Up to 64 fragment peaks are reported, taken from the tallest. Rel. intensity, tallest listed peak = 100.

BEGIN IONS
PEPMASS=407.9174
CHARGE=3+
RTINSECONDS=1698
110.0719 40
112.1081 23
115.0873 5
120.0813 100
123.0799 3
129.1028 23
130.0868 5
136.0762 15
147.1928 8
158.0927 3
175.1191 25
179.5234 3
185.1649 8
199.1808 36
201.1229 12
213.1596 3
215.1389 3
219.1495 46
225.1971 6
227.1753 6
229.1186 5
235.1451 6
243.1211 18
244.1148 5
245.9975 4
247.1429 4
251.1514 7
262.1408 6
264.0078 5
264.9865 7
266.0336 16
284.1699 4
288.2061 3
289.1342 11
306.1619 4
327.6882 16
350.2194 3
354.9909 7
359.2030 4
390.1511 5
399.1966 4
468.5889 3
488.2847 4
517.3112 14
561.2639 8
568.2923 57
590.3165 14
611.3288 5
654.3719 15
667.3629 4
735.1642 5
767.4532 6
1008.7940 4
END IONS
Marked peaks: 110.0719 immonium H, 158.0927 y1-NH3, 175.1191 y1, 199.1808 a2, 227.1753 b2, 288.2061 y2, 327.6882 y5^2, 350.2194 internal VIH, 517.3112 y4, 654.3719 y5, 767.4532 y6
Putative IDs: {"LIEVIHQTIR": "99%"}
Modified residues: none
Elemental formula: C55H96N16O15
Theoretical neutral mass: 1220.7241 Da
Error: +5.1 ppm
Explained intensity: 25%
Bonds covered: 6 of 9
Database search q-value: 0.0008
Protein: Transcription termination factor FttA (fttA, Q8U124)
Position in protein: 412-421
Organism: Pyrococcus furiosus
Observed mass: 1220.730 Da

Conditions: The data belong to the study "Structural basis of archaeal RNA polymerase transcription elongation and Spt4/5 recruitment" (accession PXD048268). organism=Pyrococcus furiosus. Experimental condition: material: His-tag affinity eluate from cell lysate; genotype: His-tagged rpoD (RNA polymerase subunit D); treatment: pulldown bait: His-tagged RNA polymerase; time: 12 hours growth; medium: half-strength SME with yeast extract, peptone, pyruvate; setting: 95 °C, anaerobic. Digest: trypsin. Instrument used: Q Exactive HF.